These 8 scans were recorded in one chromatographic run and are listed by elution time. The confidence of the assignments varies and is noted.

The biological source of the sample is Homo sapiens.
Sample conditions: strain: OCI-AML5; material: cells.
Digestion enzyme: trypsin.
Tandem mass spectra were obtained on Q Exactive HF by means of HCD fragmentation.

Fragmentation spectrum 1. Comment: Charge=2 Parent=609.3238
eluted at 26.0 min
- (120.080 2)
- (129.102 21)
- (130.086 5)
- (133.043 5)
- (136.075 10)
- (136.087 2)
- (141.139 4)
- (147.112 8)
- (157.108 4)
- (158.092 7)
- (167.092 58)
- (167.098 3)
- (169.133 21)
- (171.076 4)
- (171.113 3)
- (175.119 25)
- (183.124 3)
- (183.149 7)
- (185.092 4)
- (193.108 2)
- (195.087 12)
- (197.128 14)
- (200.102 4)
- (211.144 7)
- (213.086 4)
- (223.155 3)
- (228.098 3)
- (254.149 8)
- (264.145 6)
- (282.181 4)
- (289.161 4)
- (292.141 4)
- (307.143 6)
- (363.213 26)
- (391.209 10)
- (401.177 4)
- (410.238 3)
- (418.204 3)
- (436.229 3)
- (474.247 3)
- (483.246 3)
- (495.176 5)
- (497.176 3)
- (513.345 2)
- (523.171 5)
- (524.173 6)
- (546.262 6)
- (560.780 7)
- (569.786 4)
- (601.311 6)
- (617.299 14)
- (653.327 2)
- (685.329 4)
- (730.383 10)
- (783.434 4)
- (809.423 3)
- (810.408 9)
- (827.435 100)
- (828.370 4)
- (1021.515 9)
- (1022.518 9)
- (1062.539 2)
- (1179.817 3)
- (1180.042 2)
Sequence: (+26)-VAGHPLAQNER 90%
Monoisotopic mass: 1216.6313 Da
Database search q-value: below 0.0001
Observed mass: 1216.633 Da
Fragment annotation: y1+ at 175.119; y3+ at 418.204; y4+ at 546.262; y5+ at 617.299; y6+ at 730.383; y7+ at 827.435; y9+ at 1021.515; b2+ at 197.128; b3+ at 254.149; b4+ at 391.209; y1-H2O+ at 157.108; y1-NH3+ at 158.092; y3-NH3+ at 401.177; y7-H2O+ at 809.423; y7-NH3+ at 810.408; a2+ at 169.133; a4+ at 363.213; internal-GH-CO at 167.092; internal-PL-CO at 183.149; internal-GH at 195.087; internal-AQ at 200.102; internal-PL at 211.144; internal-PLA at 282.181; internal-GHP at 292.141; internal-PLAQ at 410.238; internal-PLAQNE at 653.327; y9+ iso1 at 1022.518

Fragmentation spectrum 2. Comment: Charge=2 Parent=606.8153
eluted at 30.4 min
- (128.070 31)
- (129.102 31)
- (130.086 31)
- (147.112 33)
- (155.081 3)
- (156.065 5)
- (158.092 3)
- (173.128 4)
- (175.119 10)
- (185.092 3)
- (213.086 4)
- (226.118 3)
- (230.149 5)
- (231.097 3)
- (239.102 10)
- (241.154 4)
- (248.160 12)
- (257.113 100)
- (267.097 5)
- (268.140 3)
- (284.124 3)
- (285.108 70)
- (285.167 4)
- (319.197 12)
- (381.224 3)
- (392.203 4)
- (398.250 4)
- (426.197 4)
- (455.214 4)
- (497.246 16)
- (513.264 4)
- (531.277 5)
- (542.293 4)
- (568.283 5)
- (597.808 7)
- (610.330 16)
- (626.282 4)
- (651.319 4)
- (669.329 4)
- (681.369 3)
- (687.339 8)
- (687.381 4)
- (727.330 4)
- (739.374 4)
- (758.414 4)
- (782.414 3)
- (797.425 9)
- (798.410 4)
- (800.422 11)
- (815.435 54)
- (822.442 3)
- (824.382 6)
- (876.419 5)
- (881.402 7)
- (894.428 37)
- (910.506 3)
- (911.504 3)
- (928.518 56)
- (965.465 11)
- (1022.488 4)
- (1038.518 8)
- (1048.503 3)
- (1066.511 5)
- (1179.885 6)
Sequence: (+26)-EELGARPDATK 85% / anything else 15%
Monoisotopic mass: 1211.6146 Da
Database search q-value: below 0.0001
Observed mass: 1211.616 Da
Fragment annotation: y1+ at 147.112; y2+ at 248.160; y3+ at 319.197; y5+ at 531.277; y6+ at 687.381; y7+ at 758.414; y8+ at 815.435; y9+ at 928.518; b1+ at 156.065; b2+ at 285.108; b4+ at 455.214; b8+ at 894.428; b9+ at 965.465; b10+ at 1066.511; y1-H2O+ at 129.102; y1-NH3+ at 130.086; y2-H2O+ at 230.149; y5-H2O+ at 513.264; y8-H2O+ at 797.425; y8-NH3+ at 798.410; y9-H2O+ at 910.506; b2-H2O+ at 267.097; b8-H2O+ at 876.419; b10-H2O+ at 1048.503; a1+ at 128.070; a2+ at 257.113; a10+ at 1038.518; p-H2O++ at 597.808; internal-PD-CO at 185.092; internal-PD at 213.086; internal-PDA at 284.124; internal-GAR at 285.167; internal-LGAR at 398.250; y9-H2O+ iso1 at 911.504

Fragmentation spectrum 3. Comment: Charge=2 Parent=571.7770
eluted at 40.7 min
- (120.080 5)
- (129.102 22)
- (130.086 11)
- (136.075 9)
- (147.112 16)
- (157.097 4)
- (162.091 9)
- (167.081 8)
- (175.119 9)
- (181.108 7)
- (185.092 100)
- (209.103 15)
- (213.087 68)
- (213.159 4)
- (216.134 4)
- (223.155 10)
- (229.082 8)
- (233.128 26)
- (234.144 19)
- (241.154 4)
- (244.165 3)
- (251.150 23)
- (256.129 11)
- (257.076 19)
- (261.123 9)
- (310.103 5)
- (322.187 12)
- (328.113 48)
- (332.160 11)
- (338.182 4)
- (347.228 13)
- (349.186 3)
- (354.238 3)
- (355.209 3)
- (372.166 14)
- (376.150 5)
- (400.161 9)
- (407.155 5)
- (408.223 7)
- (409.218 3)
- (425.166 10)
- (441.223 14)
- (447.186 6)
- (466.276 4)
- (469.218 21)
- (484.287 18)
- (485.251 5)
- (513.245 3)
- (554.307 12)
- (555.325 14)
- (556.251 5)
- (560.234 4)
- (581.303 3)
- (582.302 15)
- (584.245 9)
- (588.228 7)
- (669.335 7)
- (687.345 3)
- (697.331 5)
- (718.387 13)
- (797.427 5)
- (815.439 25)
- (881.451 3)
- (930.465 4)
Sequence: (+26)-ADDPYAHLSK 90%
Monoisotopic mass: 1141.5404 Da
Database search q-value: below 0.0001
Observed mass: 1141.539 Da
Fragment annotation: y1+ at 147.112; y2+ at 234.144; y3+ at 347.228; y4+ at 484.287; y5+ at 555.325; y6+ at 718.387; y7+ at 815.439; y7++ at 408.223; y8+ at 930.465; b2+ at 213.087; b3+ at 328.113; b4+ at 425.166; b5+ at 588.228; y1-H2O+ at 129.102; y1-NH3+ at 130.086; y2-H2O+ at 216.134; y4-H2O+ at 466.276; y7-H2O+ at 797.427; b3-H2O+ at 310.103; b4-H2O+ at 407.155; a2+ at 185.092; a5+ at 560.234; internal-AH-CO at 181.108; internal-AH at 209.103; internal-HL-CO at 223.155; internal-PY-CO at 233.128; internal-HL at 251.150; internal-PY at 261.123; internal-AHL at 322.187; internal-PYA at 332.160; internal-HLS at 338.182; internal-YAH at 372.166; internal-DPY at 376.150; internal-AHLS at 409.218; internal-DPYA at 447.186; internal-PYAH at 469.218; internal-YAHL at 485.251; internal-PYAHL at 582.302; internal-PYAHLS at 669.335; Y immonium at 136.075

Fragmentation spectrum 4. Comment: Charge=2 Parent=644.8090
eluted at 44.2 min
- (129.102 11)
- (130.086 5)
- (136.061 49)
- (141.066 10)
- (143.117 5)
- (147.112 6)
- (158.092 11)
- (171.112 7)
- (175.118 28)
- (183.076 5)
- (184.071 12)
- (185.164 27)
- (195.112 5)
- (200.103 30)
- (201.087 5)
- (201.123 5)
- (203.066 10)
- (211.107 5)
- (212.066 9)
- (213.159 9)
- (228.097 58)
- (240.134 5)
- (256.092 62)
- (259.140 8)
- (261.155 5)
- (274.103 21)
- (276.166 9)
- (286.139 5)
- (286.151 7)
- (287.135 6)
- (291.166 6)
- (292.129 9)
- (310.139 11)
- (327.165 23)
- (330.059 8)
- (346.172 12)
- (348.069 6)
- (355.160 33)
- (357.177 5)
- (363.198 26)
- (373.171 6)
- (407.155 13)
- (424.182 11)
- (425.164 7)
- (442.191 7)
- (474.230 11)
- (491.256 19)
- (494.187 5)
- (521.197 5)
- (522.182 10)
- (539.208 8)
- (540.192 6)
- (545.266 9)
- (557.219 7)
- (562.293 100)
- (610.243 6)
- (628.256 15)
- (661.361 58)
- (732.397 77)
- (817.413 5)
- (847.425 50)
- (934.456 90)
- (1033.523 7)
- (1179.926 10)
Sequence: unassigned
Observed mass: 1287.603 Da

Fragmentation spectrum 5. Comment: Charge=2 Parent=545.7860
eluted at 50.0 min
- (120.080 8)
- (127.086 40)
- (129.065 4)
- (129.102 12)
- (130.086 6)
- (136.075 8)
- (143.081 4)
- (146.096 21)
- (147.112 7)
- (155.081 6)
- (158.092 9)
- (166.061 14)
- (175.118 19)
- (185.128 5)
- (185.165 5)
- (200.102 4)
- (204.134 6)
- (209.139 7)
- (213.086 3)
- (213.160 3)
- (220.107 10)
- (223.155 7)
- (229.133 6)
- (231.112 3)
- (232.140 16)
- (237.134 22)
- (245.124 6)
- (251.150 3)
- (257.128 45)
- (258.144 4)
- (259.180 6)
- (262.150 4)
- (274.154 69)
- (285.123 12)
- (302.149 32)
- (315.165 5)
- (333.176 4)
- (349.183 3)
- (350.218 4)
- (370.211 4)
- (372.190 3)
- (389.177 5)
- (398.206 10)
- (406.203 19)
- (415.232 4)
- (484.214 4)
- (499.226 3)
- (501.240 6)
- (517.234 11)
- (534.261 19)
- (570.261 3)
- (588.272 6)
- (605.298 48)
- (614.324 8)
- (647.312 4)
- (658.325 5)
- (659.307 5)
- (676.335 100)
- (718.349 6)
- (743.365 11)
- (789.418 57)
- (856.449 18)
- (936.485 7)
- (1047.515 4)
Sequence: (+26)-QFIAAQGSSR 85% / anything else 15%
Monoisotopic mass: 1089.5567 Da
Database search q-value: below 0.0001
Observed mass: 1089.557 Da
Fragment annotation: y1+ at 175.118; y2+ at 262.150; y3+ at 349.183; y4+ at 406.203; y5+ at 534.261; y6+ at 605.298; y7+ at 676.335; y8+ at 789.418; y9+ at 936.485; b1+ at 155.081; b2+ at 302.149; b3+ at 415.232; y1-NH3+ at 158.092; y2-NH3+ at 245.124; y4-NH3+ at 389.177; y5-NH3+ at 517.234; y6-NH3+ at 588.272; y7-H2O+ at 658.325; y7-NH3+ at 659.307; b2-NH3+ at 285.123; b3-NH3+ at 398.206; a1+ at 127.086; a2+ at 274.154; internal-AA at 143.081; internal-IA at 185.128; internal-AQ at 200.102; F immonium at 120.080

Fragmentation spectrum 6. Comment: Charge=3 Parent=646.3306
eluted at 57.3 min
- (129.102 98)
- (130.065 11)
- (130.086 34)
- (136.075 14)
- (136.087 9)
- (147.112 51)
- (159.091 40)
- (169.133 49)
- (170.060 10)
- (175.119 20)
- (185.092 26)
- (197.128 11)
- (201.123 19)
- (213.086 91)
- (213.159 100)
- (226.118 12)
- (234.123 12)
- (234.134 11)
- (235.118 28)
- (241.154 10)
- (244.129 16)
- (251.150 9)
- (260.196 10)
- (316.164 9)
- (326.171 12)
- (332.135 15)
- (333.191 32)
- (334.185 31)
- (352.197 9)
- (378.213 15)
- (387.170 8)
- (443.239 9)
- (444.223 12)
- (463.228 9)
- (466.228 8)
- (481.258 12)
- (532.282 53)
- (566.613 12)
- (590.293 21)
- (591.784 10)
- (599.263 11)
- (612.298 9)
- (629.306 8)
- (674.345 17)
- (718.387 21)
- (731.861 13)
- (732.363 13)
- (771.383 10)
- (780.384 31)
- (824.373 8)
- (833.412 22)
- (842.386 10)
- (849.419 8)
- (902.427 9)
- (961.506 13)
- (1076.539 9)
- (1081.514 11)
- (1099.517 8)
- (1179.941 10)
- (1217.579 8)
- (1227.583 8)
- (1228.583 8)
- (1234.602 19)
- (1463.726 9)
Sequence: (+26)-TLHPDLGTDKDKEQWK 85% / anything else 15%
Monoisotopic mass: 1935.9690 Da
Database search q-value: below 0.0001
Observed mass: 1935.970 Da
Fragment annotation: y1+ at 147.112; y2+ at 333.191; y5+ at 718.387; y6+ at 833.412; y7+ at 961.506; y7++ at 481.258; y8+ at 1076.539; y10+ at 1234.602; y12++ at 731.861; y13++ at 780.384; b2+ at 241.154; b3+ at 378.213; b5+ at 590.293; b12++ at 674.345; y1-H2O+ at 129.102; y1-NH3+ at 130.086; y2-NH3+ at 316.164; y3-H2O+ at 443.239; y3-NH3+ at 444.223; y10-NH3+ at 1217.579; y13-H2O++ at 771.383; a2+ at 213.159; internal-PD-CO at 185.092; internal-PD at 213.086; internal-HP at 235.118; internal-DK at 244.129; internal-LH at 251.150; internal-PDL at 326.171; internal-LHPD at 463.228; internal-PDLGTD at 599.263; W immonium at 159.091; y12++ iso1 at 732.363

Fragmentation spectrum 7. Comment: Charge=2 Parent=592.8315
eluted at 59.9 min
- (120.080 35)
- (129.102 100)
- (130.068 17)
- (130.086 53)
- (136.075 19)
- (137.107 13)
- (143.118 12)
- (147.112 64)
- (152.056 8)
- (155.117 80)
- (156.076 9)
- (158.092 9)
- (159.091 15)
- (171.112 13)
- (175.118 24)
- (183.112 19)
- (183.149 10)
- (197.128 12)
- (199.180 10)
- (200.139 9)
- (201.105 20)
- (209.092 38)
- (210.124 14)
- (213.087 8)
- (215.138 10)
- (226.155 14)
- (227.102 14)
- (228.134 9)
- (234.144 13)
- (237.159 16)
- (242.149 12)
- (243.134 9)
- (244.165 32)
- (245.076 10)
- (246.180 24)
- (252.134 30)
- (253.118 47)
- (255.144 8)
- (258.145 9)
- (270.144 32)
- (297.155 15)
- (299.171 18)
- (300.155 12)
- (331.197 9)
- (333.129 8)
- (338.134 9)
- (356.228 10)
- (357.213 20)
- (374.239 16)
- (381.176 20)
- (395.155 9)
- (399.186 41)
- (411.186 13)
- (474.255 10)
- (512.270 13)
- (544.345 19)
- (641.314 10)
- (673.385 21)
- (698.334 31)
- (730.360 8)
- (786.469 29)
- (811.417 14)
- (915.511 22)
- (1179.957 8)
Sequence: (+26)-DKELEGLQVK 90%
Monoisotopic mass: 1183.6449 Da
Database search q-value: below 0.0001
Observed mass: 1183.648 Da
Fragment annotation: y1+ at 147.112; y2+ at 246.180; y3+ at 374.239; y5+ at 544.345; y6+ at 673.385; y7+ at 786.469; y8+ at 915.511; b2+ at 270.144; b3+ at 399.186; b4+ at 512.270; b5+ at 641.314; b6+ at 698.334; b7+ at 811.417; y1-H2O+ at 129.102; y1-NH3+ at 130.086; y3-H2O+ at 356.228; y3-NH3+ at 357.213; b2-H2O+ at 252.134; b2-NH3+ at 253.118; b3-H2O+ at 381.176; a2+ at 242.149; internal-GL-CO at 143.118; internal-GL at 171.112; internal-QV-CO at 200.139; internal-EL-CO at 215.138; internal-QV at 228.134; internal-EL at 243.134; internal-KE at 258.145; internal-GLQ at 299.171; internal-LEG at 300.155

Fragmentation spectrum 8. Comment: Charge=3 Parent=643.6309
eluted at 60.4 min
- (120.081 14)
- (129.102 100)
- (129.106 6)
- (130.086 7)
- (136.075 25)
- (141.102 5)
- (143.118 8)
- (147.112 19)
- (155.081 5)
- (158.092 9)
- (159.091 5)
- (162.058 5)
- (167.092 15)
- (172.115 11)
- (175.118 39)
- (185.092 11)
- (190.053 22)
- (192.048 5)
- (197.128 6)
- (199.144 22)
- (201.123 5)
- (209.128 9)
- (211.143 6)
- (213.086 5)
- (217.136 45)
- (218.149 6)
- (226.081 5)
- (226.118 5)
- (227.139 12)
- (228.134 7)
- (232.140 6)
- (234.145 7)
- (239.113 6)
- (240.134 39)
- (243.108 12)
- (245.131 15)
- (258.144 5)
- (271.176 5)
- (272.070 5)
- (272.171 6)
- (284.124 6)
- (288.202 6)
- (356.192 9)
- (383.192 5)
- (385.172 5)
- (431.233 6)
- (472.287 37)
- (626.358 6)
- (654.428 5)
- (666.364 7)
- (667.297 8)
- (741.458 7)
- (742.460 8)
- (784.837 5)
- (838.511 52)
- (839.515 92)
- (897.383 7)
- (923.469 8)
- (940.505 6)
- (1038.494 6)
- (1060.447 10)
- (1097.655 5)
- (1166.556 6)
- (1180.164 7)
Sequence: MLVQC(cam)MQDQEH(cam)PSIR 75% / anything else 25%
Observed mass: 1927.871 Da
Fragment annotation: y1+ at 175.118; y2+ at 288.202; y4+ at 472.287; y5+ at 666.364; y7+ at 923.469; y8+ at 1038.494; y9+ at 1166.556; b2+ at 245.131; y1-NH3+ at 158.092; y2-NH3+ at 271.176; y4-NH3++ at 228.134; y12-NH3++ at 784.837; a2+ at 217.136